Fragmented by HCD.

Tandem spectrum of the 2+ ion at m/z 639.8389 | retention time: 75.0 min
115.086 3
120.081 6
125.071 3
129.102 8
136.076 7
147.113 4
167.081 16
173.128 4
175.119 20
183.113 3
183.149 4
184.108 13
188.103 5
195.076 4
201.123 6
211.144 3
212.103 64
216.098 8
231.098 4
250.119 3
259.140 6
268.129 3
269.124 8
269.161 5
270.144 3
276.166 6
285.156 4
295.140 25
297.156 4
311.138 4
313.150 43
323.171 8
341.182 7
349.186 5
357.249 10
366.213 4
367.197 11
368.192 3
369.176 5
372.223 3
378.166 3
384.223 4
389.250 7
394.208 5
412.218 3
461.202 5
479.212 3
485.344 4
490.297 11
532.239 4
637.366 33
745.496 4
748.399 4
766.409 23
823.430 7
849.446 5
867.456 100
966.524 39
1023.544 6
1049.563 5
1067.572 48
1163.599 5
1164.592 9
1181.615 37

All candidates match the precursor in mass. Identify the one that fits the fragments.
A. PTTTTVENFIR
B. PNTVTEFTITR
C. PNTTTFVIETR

It is B, PNTVTEFTITR.

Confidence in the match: 99%
Explained peaks:
175.119	y1 +R
276.166	y2 +T
389.250	y3 +I
490.297	y4 +T
637.366	y5 +F
766.409	y6 +E
867.456	y7 +T
966.524	y8 +V
1067.572	y9 +T
1181.615	y10 +N
212.103	b2 +PN
313.150	b3 +T
412.218	b4 +V
259.140	y2-NH3
372.223	y3-NH3
748.399	y6-H2O
849.446	y7-H2O
1049.563	y9-H2O
1163.599	y10-H2O
1164.592	y10-NH3
195.076	b2-NH3
295.140	b3-H2O
394.208	b4-H2O
184.108	a2
285.156	a3
384.223	a4
173.128	int TV-CO
183.113	int TV-H2O
188.103	int NT-CO
201.123	int TV
216.098	int NT
231.098	int TE
378.166	int TEF
479.212	int TEFT
120.081	imm(F)